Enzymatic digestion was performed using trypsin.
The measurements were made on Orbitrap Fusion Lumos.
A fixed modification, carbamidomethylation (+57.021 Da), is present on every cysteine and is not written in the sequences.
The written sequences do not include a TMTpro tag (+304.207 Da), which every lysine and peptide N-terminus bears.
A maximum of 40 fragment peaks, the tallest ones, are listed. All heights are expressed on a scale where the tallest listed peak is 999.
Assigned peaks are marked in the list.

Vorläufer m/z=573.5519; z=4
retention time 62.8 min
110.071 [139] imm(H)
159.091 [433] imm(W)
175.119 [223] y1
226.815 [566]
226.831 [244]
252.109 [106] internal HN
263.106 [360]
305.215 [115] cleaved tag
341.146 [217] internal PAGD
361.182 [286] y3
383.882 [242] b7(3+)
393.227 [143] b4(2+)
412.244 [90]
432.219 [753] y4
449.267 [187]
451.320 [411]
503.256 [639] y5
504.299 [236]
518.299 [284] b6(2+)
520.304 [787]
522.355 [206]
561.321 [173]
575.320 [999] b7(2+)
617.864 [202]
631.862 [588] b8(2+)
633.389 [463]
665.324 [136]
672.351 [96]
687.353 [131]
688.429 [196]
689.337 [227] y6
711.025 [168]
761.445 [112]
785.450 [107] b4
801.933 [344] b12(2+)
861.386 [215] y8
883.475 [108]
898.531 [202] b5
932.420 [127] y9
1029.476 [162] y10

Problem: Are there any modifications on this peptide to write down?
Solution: None.

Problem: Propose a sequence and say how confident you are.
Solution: LEHTLHNLPAGDWAAGER (almost certain, 99%)

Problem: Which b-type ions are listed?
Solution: b4, b5, b6, b7, b8 and b12.

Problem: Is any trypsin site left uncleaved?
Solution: None present.

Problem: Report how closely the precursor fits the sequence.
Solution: Expected m/z 573.5518; deviation +0.3 ppm.